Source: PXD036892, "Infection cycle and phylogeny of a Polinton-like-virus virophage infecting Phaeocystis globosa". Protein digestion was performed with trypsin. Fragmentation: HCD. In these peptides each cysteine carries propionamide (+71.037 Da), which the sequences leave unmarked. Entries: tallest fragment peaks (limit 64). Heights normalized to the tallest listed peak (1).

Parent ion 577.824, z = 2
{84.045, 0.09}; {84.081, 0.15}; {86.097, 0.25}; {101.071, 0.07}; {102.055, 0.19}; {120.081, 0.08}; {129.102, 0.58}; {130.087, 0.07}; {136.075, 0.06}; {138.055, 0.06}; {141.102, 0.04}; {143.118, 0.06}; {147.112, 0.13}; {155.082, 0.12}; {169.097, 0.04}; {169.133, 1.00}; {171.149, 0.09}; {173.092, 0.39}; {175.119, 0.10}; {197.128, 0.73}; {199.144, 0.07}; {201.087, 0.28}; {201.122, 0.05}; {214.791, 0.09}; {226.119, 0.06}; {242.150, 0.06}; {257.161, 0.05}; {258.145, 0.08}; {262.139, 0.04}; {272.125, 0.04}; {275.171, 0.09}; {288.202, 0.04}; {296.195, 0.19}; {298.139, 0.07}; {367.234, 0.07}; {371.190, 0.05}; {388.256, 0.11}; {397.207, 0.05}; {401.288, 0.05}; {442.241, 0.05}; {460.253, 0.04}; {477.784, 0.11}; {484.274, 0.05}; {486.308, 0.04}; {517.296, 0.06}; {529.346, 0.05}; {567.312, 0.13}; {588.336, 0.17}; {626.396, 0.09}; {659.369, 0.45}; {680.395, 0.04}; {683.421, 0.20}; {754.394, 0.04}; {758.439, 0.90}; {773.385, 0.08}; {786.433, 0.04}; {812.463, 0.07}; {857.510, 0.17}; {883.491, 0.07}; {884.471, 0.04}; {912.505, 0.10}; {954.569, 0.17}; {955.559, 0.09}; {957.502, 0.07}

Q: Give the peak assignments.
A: y1 at 147.112; y2 at 275.171; y3 at 388.256; y4 at 517.296; y5 at 588.336; y6 at 659.369; y7 at 758.439; y8 at 857.510; y9++ at 477.784; b2 at 201.087; b3 at 298.139; b4 at 397.207; b6 at 567.312; y1-H2O at 129.102; y1-NH3 at 130.087; y2-H2O at 257.161; y2-NH3 at 258.145; a2 at 173.092; int(PV-CO) at 169.133; int(VV-CO) at 171.149; int(PV) at 197.128; int(VV) at 199.144; int(LQ) at 242.150; int(AAE) at 272.125; int(PVV) at 296.195; int(PVVA) at 367.234; int(ELQ) at 371.190; imm(E-H2O) at 84.045; imm(K-NH3) at 84.081; imm(L/I) at 86.097; imm(Q) at 101.071; imm(E) at 102.055

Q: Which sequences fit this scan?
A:
#1 AEPVVAAELQK (confidence 99%)

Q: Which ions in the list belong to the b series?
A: b2, b3, b4 and b6.

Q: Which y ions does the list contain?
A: y1, y2, y3, y4, y5, y6, y7, y8 and y9.

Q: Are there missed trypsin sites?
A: No, none.

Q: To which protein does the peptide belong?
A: Glucose-6-phosphate isomerase (PANT1444_LOCUS5471, A0A7S0ECF0, Phaeocystis antarctica), residues 434 to 444.